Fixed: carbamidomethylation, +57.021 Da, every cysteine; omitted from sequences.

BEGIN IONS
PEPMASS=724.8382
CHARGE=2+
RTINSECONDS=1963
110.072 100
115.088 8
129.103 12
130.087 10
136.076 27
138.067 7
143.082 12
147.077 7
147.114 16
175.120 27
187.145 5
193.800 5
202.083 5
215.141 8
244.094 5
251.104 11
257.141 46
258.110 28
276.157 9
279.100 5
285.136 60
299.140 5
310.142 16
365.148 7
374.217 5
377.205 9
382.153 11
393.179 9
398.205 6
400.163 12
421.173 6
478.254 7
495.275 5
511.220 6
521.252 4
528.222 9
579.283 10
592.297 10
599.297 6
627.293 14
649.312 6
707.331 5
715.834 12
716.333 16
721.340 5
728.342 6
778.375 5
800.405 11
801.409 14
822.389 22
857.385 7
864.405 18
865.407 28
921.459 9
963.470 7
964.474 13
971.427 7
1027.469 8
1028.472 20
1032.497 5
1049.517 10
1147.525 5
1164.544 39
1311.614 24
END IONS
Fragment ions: 147.114: y1, 276.157: y2, 377.205: y3, 478.254: y4, 592.297: y5, 721.340: y6, 822.389: y7, 921.459: y8, 1049.517: y9, 1164.544: y10, 1311.614: y11, 285.136: b2, 400.163: b3, 528.222: b4, 627.293: b5, 728.342: b6, 857.385: b7, 971.427: b8, 129.103: y1-H2O, 130.087: y1-NH3, 1032.497: y9-NH3, 1147.525: y10-NH3, 382.153: b3-H2O, 257.141: a2, 599.297: a5, 715.834: parent-H2O++, 716.333: parent-NH3++, 244.094: internal DQ, 110.072: H immonium
Proposed sequence: HFDQVTENTTEK
Match probability: 99%
PTMs: none; Share of listed intensity explained: 58%; Protein match: Serpin B4 (SERPINB4, P48594); Residues: 58-69; Protein's organism: Homo sapiens
Probably co-isolated: AADYYSQQM[Oxidation]AQR, 2+, precursor 724.32. Ions: 143.082: b2, 175.120: y1, 258.110: b3, 374.217: y3, 421.173: b4, 521.252: y4, 649.312: y5, 864.405: y7, 1027.469: y8

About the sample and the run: The sample originates from Homo sapiens. Conditions of this sample: material: saliva; clinical group: healthy. The fragmentation method was HCD.